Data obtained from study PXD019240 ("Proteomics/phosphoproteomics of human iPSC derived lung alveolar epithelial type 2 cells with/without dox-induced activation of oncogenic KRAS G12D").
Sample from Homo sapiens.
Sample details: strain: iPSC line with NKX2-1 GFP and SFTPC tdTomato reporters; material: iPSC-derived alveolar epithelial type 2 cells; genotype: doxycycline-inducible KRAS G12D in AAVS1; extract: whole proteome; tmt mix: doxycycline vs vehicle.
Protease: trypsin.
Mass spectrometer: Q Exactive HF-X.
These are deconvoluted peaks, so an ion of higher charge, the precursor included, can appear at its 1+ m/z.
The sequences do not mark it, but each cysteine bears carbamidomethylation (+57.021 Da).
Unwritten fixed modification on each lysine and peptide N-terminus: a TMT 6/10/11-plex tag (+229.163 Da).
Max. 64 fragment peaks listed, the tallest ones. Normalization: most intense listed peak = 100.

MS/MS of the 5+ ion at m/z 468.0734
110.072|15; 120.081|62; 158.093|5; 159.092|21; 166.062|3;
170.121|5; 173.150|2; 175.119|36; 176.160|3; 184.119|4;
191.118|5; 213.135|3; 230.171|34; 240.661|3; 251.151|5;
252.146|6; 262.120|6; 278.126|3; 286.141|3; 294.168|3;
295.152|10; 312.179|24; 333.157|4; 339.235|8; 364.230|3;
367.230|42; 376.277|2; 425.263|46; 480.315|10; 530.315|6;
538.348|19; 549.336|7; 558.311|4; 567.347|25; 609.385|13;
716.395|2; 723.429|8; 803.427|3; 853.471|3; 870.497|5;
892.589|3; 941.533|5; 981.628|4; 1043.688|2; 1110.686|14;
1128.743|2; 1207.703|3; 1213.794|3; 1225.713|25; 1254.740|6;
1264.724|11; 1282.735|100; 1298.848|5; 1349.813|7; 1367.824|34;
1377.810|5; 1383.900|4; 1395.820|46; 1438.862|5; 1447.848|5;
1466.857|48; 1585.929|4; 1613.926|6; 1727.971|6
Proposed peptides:
1) HISWKDGLAFNALIHR [0.99]
Modifications: only the fixed ones
Formula: C103[13C]8H172N28[15N]2O25
Calculated monoisotopic mass: 2335.3319 Da
Precursor mass error: -0.5 ppm
Bonds covered: 14 of 15
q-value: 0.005
Organism: Homo sapiens
Specificity: one end was not made by the enzyme
Residues whose order the peaks leave open: W4-K5
Fragment annotation:
1282.735 → b7
120.081 → imm. F
1466.857 → b9
1395.820 → b8
425.263 → y3
367.230 → b1
175.119 → y1
1367.824 → a8
230.171 → whole tag
1225.713 → b6
567.347 → b3
312.179 → y2
159.092 → imm. W
538.348 → y4
110.072 → imm. H
1110.686 → b5
609.385 → y5
1264.724 → b7-H2O
480.315 → b2
295.152 → y2-NH3
723.429 → y6
339.235 → a1
549.336 → b3-H2O
262.120 → int. FN
1727.971 → b11
530.315 → int. KDG
1254.740 → a7
1613.926 → b10
251.151 → int. IH
158.093 → y1-NH3
870.497 → y7
1377.810 → b8-H2O
941.533 → y8
1438.862 → a9
184.119 → b1++
333.157 → int. AFN
1585.929 → a10
853.471 → y7-NH3
1207.703 → b6-H2O
286.141 → int. DGL
294.168 → y2-H2O
240.661 → b2++
213.135 → y3++
716.395 → int. WKDG